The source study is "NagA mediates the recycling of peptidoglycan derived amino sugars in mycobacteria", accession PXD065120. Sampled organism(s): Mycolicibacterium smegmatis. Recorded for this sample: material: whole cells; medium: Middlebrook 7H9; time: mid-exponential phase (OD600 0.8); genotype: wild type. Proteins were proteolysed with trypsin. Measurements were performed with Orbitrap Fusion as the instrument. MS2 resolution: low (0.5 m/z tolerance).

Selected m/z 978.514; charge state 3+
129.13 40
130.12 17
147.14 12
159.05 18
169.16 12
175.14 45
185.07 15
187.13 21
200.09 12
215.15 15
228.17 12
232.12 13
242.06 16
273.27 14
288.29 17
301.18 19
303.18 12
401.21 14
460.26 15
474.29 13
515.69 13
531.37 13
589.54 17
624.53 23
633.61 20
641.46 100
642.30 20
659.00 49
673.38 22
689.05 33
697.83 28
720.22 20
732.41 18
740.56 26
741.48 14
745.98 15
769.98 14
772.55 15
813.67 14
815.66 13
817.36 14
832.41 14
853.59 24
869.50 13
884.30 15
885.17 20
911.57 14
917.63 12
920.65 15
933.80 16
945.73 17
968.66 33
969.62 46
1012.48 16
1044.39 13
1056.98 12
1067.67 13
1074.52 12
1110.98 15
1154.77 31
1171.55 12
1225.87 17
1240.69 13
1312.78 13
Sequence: QLKNEHNALM(+15.99)AQINSASVDLVPLQQR, secure
Mods: oxidation on M10 | Chemical formula: C124H209N39O41S | Theoretical neutral mass: 2932.5189 Da | Matched intensity: 30% | Bonds covered: 9 of 25 | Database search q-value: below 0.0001 | Protein: Nuclease (MSMEI_0363, I7G300) | Protein's organism: Mycolicibacterium smegmatis | Measured neutral mass: 2932.520 Da
Fragment annotation:
175.14 → y1
303.18 → y2
641.46 → y5
642.30 → y5 M+1
732.41 → b6-H2O or b20(3+)
740.56 → y6
741.48 → y6 M+1
853.59 → y7
917.63 → b8-H2O
968.66 → y8
1067.67 → y9
1154.77 → y10
1225.87 → y11 or y22(2+)
1312.78 → y12